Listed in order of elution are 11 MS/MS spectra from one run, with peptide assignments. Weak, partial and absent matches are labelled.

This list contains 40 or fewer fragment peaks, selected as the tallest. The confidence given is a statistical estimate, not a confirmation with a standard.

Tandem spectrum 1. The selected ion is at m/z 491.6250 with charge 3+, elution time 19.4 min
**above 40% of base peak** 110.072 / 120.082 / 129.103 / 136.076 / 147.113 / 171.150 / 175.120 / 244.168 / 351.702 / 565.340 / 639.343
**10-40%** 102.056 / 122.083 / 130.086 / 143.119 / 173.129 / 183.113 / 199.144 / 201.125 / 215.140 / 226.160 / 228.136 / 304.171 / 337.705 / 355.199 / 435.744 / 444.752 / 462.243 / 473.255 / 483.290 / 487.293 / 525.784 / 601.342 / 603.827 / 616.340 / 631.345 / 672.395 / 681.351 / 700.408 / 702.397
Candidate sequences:
- K[+14.0157]PLPDHVSIVEPK: 0.90
Chemical formula: C68H113N17O19
Intensity explained: 42%
Annotated peaks: E immonium (102.06) | H immonium (110.07) | y1-H2O (129.10) | y1-NH3 (130.09) | y1 (147.11) | y2 (244.17) | b6^2+ (351.70) | y3-H2O (355.20) | b8-H2O^2+ (435.74) | b8^2+ (444.75) | b5 (565.34) | y6 (672.40) | b6 (702.40)

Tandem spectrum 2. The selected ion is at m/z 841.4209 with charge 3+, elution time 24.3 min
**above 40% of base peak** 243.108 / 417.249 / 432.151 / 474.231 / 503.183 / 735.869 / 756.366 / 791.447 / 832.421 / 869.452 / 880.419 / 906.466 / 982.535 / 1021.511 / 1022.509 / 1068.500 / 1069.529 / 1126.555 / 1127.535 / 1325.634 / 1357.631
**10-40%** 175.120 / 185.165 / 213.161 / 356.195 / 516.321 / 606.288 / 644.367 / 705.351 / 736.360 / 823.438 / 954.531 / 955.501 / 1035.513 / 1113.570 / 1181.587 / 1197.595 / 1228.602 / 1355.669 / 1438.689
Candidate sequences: unidentified

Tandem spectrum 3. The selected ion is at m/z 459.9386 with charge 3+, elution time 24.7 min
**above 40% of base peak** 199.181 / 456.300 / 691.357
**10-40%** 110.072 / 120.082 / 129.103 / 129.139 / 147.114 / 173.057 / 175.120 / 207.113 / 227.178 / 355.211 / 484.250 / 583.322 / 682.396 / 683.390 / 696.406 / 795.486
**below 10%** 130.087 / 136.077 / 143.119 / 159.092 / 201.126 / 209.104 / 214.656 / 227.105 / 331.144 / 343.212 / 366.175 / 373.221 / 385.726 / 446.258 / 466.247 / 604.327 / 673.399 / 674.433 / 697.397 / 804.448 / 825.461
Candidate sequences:
- K[+28.0313]WLPELVEHAK: 0.65
- [+28.0313]-KWLPELVEHAK: 0.10
- another sequence or form: 0.25
The fragments leave the site open.
Annotated peaks for the first candidate: H immonium (110.07) | y1-H2O (129.10) | a1 (129.14) | y1-NH3 (130.09) | y1 (147.11) | W immonium (159.09) | y2-NH3 (201.13) | b2 (343.21) | y3 (355.21) | b3 (456.30) | y4-H2O (466.25) | y4 (484.25) | y5 (583.32) | b5 (682.40) | y6 (696.41) | b6 (795.49) | y7 (825.46)

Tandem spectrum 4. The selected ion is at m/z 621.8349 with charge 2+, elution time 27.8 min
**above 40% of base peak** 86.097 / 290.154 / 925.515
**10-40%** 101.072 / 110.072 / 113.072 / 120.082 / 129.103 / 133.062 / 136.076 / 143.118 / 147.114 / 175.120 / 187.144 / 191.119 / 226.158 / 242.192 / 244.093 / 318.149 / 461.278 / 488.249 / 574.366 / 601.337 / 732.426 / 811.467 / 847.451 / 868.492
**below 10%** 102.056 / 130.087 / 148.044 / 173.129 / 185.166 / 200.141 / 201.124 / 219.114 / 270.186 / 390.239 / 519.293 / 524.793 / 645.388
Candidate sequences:
- [+57.0215]-M[+15.9949]IGGPILPSER: 0.45
- another sequence or form: 0.55
Annotated peaks: L/I immonium (86.10) | E immonium (102.06) | y1 (175.12) | a2 (290.15) | b2 (318.15) | y4 (488.25) | y5 (601.34) | y7 (811.47) | y8 (868.49) | y9 (925.52)

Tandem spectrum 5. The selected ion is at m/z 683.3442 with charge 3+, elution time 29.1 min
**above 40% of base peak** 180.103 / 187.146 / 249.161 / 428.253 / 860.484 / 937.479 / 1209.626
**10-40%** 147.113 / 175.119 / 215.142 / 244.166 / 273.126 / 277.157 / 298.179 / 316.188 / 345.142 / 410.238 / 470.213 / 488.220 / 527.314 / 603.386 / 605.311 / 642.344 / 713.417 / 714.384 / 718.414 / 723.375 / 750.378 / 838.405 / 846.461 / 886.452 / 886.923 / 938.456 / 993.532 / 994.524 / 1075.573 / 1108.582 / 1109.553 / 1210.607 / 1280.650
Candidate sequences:
- LYGSEAFATDFQDSAAAK[+28.0313]K: 0.80
- another sequence or form: 0.20
Annotated peaks: y1 (147.11) | a2 (249.16) | b2 (277.16) | int GSEA (345.14) | y6 (603.39) | y11^2+ (605.31) | y7 (718.41) | y8 (846.46) | y9 (993.53) | y10 (1108.58) | y11 (1209.63) | y12 (1280.65)

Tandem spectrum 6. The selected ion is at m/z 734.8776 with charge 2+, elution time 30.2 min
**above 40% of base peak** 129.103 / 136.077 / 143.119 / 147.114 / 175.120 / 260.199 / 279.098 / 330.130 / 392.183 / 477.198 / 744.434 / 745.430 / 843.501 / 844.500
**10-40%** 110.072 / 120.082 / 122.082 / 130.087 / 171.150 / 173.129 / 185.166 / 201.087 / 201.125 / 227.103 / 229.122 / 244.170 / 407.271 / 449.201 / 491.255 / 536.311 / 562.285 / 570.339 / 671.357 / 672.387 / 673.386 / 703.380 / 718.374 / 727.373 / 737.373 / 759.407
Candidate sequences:
- YSDM[+15.9949]IVAAIQAE[+14.0157]K: 0.35
- another sequence or form: 0.65
Annotated peaks: y1-H2O (129.10) | y1-NH3 (130.09) | Y immonium (136.08) | y1 (147.11) | y6 (673.39) | y7 (744.43) | y8 (843.50) | y8 iso1 (844.50)

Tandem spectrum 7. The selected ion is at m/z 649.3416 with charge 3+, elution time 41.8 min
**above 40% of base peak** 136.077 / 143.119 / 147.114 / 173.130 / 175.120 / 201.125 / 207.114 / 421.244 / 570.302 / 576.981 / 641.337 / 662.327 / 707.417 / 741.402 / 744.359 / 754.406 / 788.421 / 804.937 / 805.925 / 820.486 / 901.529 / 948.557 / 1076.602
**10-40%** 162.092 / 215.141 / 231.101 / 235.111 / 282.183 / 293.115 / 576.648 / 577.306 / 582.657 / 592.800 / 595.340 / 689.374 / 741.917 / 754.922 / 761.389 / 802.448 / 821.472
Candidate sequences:
- FSTEYELQQLEQFK[+28.0313]K: 0.85
- another sequence or form: 0.15
Chemical formula: C90H136N20O28
Intensity explained: 33%
Annotated peaks: Y immonium (136.08) | y1 (147.11) | a2 (207.11) | b2 (235.11) | y9^2+ (595.34) | y5 (707.42) | y11^2+ (741.40) | y12^2+ (805.93) | y6 (820.49) | y7 (948.56) | y8 (1076.60)

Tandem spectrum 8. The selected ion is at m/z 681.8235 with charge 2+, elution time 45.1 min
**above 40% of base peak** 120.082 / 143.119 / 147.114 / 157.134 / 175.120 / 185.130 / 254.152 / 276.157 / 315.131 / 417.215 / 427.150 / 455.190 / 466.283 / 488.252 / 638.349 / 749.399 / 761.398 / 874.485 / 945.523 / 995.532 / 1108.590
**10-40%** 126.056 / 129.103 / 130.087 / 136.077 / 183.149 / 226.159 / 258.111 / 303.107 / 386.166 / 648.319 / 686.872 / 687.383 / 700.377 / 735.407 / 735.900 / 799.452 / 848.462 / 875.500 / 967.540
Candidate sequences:
- ALLDAAAFYC[+47.9847]EK: 0.40
- another sequence or form: 0.60
Annotated peaks: F immonium (120.08) | y1-H2O (129.10) | y1-NH3 (130.09) | Y immonium (136.08) | y1 (147.11) | a2 (157.13) | b2 (185.13) | int DAA (258.11) | y2 (276.16) | y3 (427.15)

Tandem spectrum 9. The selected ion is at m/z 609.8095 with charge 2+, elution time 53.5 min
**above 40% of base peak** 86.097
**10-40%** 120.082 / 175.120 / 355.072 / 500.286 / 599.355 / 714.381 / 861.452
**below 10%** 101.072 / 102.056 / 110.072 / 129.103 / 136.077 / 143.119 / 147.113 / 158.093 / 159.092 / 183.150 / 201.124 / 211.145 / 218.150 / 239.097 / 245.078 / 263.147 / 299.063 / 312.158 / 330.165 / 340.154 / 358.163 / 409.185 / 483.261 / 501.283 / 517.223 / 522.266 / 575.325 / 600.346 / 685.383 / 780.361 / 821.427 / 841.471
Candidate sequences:
- [+27.9949]-DTIFDVPVER: 0.85
- another sequence or form: 0.15
Chemical formula: C54H83N13O19
Intensity explained: 63%
Annotated peaks: L/I immonium (86.10) | E immonium (102.06) | F immonium (120.08) | y1-NH3 (158.09) | y1 (175.12) | b2 (245.08) | int DVP (312.16) | a3 (330.17) | b3-H2O (340.15) | b3 (358.16) | y4-NH3 (483.26) | y4 (500.29) | y5 (599.36) | y6 (714.38) | y7 (861.45)

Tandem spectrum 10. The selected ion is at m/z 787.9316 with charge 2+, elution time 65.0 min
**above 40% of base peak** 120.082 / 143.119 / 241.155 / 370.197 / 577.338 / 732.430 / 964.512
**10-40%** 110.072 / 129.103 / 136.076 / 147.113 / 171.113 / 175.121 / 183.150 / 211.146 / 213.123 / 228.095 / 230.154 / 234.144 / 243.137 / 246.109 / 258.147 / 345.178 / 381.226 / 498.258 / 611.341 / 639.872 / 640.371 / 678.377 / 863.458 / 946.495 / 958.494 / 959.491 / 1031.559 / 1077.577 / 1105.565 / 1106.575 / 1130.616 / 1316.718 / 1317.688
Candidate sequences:
- [+27.9949]-VLEQLTGQTPVFSK: 0.90
Chemical formula: C71H115N17O23
Intensity explained: 39%
Annotated peaks: F immonium (120.08) | y1-H2O (129.10) | y1 (147.11) | y2 (234.14) | b2 (241.16) | b3 (370.20) | b4 (498.26) | y5 (577.34) | b5 (611.34) | y6 (678.38) | y8 (863.46) | y9-H2O (946.50) | y9 (964.51) | y10 (1077.58) | y12-NH3 (1317.69)

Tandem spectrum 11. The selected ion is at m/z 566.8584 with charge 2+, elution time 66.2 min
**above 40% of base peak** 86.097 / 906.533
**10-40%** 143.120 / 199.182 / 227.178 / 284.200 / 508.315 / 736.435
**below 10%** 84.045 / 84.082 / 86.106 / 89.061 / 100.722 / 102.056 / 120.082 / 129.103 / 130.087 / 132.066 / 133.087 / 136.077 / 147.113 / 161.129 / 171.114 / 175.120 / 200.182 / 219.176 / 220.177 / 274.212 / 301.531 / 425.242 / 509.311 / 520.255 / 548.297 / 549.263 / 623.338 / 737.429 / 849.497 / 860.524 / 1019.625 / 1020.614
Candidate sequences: no confident match

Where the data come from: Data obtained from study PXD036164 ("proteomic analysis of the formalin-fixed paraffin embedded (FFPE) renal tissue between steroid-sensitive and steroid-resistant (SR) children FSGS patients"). The sample material stems from Homo sapiens. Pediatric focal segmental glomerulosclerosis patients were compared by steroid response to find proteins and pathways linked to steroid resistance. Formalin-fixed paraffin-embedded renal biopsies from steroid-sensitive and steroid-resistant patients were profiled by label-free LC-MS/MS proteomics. Digest: trypsin. MS/MS on Q Exactive HF, fragmentation by HCD.